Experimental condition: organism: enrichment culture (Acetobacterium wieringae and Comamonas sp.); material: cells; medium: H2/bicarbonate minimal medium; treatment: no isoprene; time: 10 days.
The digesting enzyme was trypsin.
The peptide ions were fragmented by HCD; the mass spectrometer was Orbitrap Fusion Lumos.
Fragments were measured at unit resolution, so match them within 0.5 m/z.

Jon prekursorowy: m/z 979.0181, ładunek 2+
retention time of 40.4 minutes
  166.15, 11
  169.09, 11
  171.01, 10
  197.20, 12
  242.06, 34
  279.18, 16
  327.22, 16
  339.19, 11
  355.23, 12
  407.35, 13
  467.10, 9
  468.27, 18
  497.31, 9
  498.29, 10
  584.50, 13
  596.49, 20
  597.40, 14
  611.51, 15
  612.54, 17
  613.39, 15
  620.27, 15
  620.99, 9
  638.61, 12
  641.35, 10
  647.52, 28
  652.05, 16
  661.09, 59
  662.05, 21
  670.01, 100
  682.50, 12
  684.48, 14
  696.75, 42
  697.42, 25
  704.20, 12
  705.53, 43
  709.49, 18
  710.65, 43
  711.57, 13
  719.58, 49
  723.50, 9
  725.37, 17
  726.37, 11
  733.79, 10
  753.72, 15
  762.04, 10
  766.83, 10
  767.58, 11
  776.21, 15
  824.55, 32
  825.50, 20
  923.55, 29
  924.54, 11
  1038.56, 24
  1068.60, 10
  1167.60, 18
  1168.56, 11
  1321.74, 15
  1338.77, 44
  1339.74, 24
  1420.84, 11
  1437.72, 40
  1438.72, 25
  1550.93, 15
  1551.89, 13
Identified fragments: 166.15 = y1 +F; 279.18 = y2 +L; 407.35 = y4 +AG; 197.20 = b2 +VP; 339.19 = b4 +AA; 468.27 = b5 +E; 596.49 = b6 +K; 709.49 = b7 +I; 824.55 = b8 +D; 923.55 = b9 +V; 1038.56 = b10 +D; 1167.60 = b11 +E; 584.50 = b11^2; 641.35 = b12^2 +N; 1338.77 = b13 +G; 670.01 = b13^2; 1437.72 = b14 +V; 719.58 = b14^2; 1550.93 = b15 +I; 1321.74 = b13-NH3; 169.09 = a2; 825.50 = b8+i; 924.54 = b9+i; 1168.56 = b11+i; 1339.74 = b13+i; 1438.72 = b14+i; 1551.89 = b15+i
Peptide: VPAAEKIDVDENGVIAGLF - secure, 99%
Modified residues: none; Monoisotopic mass: 1956.0204 Da; Error: +0.6 ppm; Share of listed intensity explained: 49%; Bonds covered: 15 of 18; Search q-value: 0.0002